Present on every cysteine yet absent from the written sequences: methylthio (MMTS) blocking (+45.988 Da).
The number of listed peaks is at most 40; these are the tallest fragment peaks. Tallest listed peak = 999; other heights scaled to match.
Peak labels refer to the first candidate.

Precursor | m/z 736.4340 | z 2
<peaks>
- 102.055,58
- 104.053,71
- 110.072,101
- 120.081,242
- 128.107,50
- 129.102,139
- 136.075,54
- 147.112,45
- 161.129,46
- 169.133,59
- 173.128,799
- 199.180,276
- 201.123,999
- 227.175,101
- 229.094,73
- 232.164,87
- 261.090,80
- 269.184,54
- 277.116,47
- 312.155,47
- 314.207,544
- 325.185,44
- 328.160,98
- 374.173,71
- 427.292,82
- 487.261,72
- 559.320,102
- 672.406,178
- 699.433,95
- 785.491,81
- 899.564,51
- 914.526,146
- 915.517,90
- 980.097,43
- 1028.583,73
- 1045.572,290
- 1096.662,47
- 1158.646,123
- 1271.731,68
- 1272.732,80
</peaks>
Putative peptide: no confident match
Measured neutral mass: 1470.853 Da

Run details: Sample species: Diaphorina citri. Digestion protease: trypsin. The spectra were recorded on Q Exactive.